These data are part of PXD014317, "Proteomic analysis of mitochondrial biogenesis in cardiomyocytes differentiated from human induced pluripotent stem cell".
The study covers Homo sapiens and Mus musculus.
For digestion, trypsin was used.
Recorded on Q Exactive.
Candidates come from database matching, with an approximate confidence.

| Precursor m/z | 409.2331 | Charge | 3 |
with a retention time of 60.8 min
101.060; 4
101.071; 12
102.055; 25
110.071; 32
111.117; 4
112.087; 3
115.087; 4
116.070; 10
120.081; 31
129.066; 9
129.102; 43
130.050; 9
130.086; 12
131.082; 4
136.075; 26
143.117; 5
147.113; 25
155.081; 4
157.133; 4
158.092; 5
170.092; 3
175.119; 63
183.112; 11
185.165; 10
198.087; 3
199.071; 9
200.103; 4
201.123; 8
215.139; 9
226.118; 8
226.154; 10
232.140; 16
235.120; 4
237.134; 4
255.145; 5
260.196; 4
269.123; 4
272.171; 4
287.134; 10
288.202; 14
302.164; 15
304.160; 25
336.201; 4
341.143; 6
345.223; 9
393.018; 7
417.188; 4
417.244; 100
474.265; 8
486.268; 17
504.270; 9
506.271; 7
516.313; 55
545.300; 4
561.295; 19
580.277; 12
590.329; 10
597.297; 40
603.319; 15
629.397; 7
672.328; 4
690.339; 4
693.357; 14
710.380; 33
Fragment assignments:
* 175.119 = y1 +R
* 304.160 = y2 +E
* 417.244 = y3 +I
* 516.313 = y4 +V
* 629.397 = y5 +L
* 226.154 = b2 +KP
* 597.297 = b5 +QDQ
* 710.380 = b6 +L
* 158.092 = y1-NH3
* 287.134 = y2-NH3
* 336.201 = b3-H2O
* 226.118 = b4-H2O^2+
* 693.357 = b6-NH3
* 341.143 = PQD internal
* 101.071 = Q immonium
* 102.055 = E immonium
* 112.087 = R-NH3 immonium
What it could be: {"KPQDQLVIER": "99%"}
Calculated mass: 1224.6826 Da
Mass error: -4.2 ppm
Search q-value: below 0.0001
Protein: LIM domain only protein 7 (LMO7, Q8WWI1)
Residues: 1337-1346
Species: Homo sapiens
Order not fixed by the main ion series: K1-P2, Q3-Q5